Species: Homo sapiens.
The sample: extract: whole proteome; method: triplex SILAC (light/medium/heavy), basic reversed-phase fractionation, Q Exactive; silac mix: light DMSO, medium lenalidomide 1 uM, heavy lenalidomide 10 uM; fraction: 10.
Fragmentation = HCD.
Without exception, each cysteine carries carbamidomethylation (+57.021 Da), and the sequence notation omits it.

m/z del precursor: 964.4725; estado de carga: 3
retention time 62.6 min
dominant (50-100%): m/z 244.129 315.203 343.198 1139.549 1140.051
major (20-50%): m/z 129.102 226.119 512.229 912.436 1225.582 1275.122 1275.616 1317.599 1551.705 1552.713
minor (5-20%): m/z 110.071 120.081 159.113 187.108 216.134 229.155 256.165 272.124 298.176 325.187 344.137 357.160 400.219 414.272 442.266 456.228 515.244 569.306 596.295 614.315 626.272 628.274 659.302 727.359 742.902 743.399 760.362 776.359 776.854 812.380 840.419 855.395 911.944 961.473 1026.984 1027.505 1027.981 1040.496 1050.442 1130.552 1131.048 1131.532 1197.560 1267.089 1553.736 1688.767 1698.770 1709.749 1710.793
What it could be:
1. VSGVVGDPQMVLSAPHPGLSEAHNPAGHM - 99%
Modifications: none | Elemental formula: C124H195N37O39S2 | Error: +3.5 ppm | Matched intensity: 71% | Cleavages seen: 15 of 28 | Neutral mass: 2890.396 Da | Order taken from the database: V1-S2, G6-D7, P8-Q9, S13-A14, P15-H16, P17-L19, S20-H23, P25-A26, G27-M29
Assignments: 344.137 is y(3)+ +GHM | 512.229 is y(5)+ +PA | 626.272 is y(6)+ +N | 1050.442 is y(10)+ | 1317.599 is y(13)+ +PGL | 659.302 is y(13)++ | 1551.705 is y(15)+ +PH | 776.359 is y(15)++ | 855.395 is y(17)++ +SA | 911.944 is y(18)++ +L | 961.473 is y(19)++ +V | 1026.984 is y(20)++ +M | 1139.549 is y(22)++ +PQ | 1225.582 is y(24)++ +GD | 187.108 is b(2)+ +VS | 244.129 is b(3)+ +G | 343.198 is b(4)+ +V | 442.266 is b(5)+ +V | 614.315 is b(7)+ +GD | 1130.552 is y(22)-H2O++ | 226.119 is b(3)-H2O+ | 325.187 is b(4)-H2O+ | 159.113 is a(2)+ | 216.134 is a(3)+ | 315.203 is a(4)+ | 414.272 is a(5)+ | 256.165 is int(GVV) | 272.124 is int(VGD) | 357.160 is int(PQM) | 456.228 is int(PQMV) | 110.071 is H immonium | 1131.048 is y(22)-H2O++ isotope | 1140.051 is y(22)++ isotope | 1552.713 is y(15)+ isotope